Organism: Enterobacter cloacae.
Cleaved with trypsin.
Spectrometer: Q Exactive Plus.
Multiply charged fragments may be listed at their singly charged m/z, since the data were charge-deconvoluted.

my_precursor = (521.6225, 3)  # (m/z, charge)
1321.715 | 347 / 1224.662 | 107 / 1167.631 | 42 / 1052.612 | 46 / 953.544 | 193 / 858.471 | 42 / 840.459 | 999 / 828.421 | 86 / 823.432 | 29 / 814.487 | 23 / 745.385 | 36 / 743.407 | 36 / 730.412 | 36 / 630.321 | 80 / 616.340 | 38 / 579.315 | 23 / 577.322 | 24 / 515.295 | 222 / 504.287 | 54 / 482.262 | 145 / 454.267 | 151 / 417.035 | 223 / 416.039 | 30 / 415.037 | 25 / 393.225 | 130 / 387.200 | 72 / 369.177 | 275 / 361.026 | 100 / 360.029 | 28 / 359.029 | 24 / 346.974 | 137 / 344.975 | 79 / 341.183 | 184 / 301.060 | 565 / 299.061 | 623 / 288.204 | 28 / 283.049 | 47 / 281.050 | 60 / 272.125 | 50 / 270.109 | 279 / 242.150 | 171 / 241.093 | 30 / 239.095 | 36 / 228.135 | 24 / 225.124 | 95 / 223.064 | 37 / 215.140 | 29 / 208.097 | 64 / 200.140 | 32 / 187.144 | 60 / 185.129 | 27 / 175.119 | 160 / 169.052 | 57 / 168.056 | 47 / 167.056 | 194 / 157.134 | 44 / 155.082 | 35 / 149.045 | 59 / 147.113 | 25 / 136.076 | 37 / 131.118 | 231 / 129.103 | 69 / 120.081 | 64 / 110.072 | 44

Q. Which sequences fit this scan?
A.
#1 LQPGDVLPIDKPDR [confident]

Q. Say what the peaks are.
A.
840.46 → y7
1321.72 → y12
270.11 → int. PGD
369.18 → int. PGDV
515.30 → y4
953.54 → y8
341.18 → int. DKP
242.15 → b2
175.12 → y1
454.27 → int. PIDK
482.26 → int. PGDVL
1224.66 → y11
225.12 → b2-NH3
630.32 → y5
387.20 → y3
272.13 → int. GDV
1052.61 → y9
1167.63 → y10
743.41 → y6
823.43 → y7-NH3
579.32 → int. PGDVLP

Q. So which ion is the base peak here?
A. You are looking at y7 at m/z 840.459, which corresponds to the last 7 residues (PIDKPDR), charge 1+.